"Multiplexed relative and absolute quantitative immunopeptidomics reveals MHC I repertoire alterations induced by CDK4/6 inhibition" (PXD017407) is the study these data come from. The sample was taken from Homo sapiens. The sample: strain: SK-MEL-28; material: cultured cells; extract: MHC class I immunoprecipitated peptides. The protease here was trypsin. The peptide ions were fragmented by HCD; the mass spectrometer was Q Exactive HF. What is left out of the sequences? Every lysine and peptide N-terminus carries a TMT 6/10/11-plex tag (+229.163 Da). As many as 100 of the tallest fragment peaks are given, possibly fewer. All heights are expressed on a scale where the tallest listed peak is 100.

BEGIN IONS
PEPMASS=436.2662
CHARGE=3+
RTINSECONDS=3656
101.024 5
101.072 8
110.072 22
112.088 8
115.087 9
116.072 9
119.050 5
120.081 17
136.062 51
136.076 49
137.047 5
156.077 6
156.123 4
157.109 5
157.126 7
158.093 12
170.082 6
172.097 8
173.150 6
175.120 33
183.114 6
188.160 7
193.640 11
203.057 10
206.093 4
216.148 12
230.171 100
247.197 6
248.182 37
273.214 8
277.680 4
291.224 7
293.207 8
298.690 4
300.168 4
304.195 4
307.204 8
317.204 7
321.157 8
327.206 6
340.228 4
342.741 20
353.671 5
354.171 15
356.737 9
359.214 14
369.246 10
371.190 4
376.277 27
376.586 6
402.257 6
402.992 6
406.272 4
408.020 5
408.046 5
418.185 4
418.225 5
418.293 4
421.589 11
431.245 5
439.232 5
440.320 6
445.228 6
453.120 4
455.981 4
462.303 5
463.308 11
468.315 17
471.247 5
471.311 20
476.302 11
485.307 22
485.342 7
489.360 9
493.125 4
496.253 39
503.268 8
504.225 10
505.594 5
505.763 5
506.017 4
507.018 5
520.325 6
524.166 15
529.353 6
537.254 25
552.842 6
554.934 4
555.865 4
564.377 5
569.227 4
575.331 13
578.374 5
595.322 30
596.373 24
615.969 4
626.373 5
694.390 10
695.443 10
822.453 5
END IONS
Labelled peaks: {"175.12": "y1", "439.23": "y3", "496.25": "y4", "595.32": "y5", "694.39": "y6", "822.45": "y7", "193.64": "b1++", "485.34": "b2", "307.20": "b3++", "356.74": "b4++", "406.27": "b5++", "485.31": "b7++", "157.11": "y1-H2O", "158.09": "y1-NH3", "321.16": "y2-NH3", "468.32": "b2-NH3", "596.37": "b3-NH3", "298.69": "b3-NH3++", "695.44": "b4-NH3", "476.30": "b7-H2O++", "327.21": "internal-VQV", "101.07": "imm. Q", "112.09": "imm. R-NH3", "136.08": "imm. Y", "230.17": "intact tag"}
Rank 1: RVQVVGTYR
Estimated confidence: 99%
Theoretical neutral mass: 1305.7720 Da
Error: +3.6 ppm
Explained intensity: 41%
Backbone bonds with an ion: 8 of 8
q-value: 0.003
Source protein: DNA replication licensing factor MCM3 (MCM3, P25205)
Protein positions: 234-242
Taxon: Homo sapiens
Precursor neutral mass: 1305.777 Da
Termini: one end was not made by the enzyme
Order taken from the database: none